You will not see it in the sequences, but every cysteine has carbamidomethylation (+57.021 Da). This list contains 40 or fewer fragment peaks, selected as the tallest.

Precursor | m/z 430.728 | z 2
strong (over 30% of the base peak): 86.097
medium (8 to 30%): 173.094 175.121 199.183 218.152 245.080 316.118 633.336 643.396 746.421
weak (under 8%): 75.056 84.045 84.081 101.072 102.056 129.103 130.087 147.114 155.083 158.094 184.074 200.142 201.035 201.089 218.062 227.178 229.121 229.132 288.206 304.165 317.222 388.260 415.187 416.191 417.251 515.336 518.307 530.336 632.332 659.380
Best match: GCGANILR [secure, 98%]
Modified residues: only the fixed ones
Molecular formula: C34H61N13O11S
Share of listed intensity explained: 48%
Backbone bonds with an ion: 4 of 7
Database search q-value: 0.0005
Measured neutral mass: 859.441 Da
Order not shown by the fragments: G1-C2, G3-A4, N5-I6
Fragment matches:
  86.097 immonium L/I
  199.183 int(IL-CO)
  643.396 y6
  175.121 y1
  227.178 int(IL)
  515.336 y4
  218.062 b2
  288.206 y2
  158.094 y1-NH3

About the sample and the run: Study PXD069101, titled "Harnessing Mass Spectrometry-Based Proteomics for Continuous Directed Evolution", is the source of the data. The sample originates from Saccharomyces cerevisiae. Conditions of this sample: method: nano C18 LC, Orbitrap Fusion DDA, label-free. Digest: trypsin. Fragmented using HCD.